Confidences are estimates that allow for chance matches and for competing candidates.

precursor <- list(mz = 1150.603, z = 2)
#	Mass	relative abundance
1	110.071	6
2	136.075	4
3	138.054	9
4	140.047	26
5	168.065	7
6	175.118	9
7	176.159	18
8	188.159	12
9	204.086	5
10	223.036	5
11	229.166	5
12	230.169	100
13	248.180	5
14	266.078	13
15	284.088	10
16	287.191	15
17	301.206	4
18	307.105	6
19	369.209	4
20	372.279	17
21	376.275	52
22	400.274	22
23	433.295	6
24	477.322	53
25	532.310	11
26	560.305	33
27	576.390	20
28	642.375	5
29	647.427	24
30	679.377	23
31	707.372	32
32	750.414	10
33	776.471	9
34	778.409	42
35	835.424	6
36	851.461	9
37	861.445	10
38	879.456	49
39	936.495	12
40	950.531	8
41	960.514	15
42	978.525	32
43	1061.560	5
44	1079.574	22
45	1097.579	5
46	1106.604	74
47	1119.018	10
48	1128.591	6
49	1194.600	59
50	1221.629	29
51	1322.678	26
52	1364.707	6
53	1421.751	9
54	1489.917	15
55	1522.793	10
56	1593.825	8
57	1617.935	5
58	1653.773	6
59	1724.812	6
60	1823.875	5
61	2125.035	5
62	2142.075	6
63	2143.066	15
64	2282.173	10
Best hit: [TMT6plex]-GLC[Carbamidomethyl]FATVTDGLC[Carbamidomethyl]EAVTK[TMT6plex]
Certainty: 0.99
Theoretical neutral mass: 2299.1958 Da
Bond coverage: 15 of 16
Protein match: Uncharacterized protein (NEMVEDRAFT_v1g212, A7SBZ1)
Position in protein: 574-590
Measured neutral mass: 2299.191 Da
Order taken from the database: G10-L11
Fragment annotation:
- whole tag, 230.169
- b1, 287.191
- a2, 372.279
- y1, 376.275
- b2, 400.274
- y2, 477.322
- a3, 532.310
- b3, 560.305
- y3, 576.390
- y4, 647.427
- a4, 679.377
- b4, 707.372
- a5, 750.414
- y5, 776.471
- b5, 778.409
- a6, 851.461
- b6-H2O, 861.445
- b6, 879.456
- y6, 936.495
- a7, 950.531
- b7-H2O, 960.514
- b7, 978.525
- b8-H2O, 1061.560
- b8, 1079.574
- y8, 1106.604
- b9, 1194.600
- y9, 1221.629
- y10, 1322.678
- b11, 1364.707
- y11, 1421.751
- y12, 1522.793
- y13, 1593.825
- b13, 1653.773
- b14, 1724.812
- b15, 1823.875

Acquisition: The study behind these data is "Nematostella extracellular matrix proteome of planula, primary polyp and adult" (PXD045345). Organism(s): Nematostella vectensis. Conditions of this sample: material: decellularized mesoglea (extracellular matrix). Cleaved with trypsin. Recorded on Q Exactive.